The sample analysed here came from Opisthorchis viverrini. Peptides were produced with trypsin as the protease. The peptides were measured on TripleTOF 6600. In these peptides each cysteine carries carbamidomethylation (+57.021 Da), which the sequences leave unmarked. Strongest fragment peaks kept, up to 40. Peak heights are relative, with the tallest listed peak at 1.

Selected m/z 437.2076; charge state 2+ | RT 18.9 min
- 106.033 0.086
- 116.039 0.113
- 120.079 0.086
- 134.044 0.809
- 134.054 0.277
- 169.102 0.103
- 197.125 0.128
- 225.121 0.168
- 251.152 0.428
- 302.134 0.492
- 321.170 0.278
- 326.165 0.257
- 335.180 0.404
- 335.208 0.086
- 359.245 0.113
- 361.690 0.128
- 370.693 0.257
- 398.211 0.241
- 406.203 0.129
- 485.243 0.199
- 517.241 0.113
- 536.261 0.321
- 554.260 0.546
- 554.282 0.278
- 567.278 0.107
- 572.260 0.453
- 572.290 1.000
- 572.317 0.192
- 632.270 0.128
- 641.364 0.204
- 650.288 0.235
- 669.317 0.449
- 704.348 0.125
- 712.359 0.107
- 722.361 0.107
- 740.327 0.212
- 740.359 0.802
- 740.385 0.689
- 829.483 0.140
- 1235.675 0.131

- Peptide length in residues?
  A total of 8 residues.

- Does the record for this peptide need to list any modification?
  Negative.

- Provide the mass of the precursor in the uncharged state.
  872.401 Da, calculated as (m/z − 1.00728) × 2.

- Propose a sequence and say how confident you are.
  LHFSSPAD
Reliability: 0.90

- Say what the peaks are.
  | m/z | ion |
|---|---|
| 134.044 | y1 |
| 302.134 | y3 |
| 251.152 | b2 |
| 398.211 | b3 |
| 485.243 | b4 |
| 572.290 | b5 |
| 740.385 | b7 |
| 370.693 | b7 2+ |
| 554.282 | b5-H2O |
| 326.165 | b6-H2O 2+ |
| 722.361 | b7-H2O |
| 361.690 | b7-H2O 2+ |
| 120.079 | imm. F |

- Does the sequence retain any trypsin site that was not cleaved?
  None present.

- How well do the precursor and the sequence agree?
  Using the theoretical m/z of 437.2087, one obtains an error of -2.5 ppm.

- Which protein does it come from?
  PDZ/DHR/GLGF domain protein (X801_00420, A0A1S8XAD0), residues 274 to 281.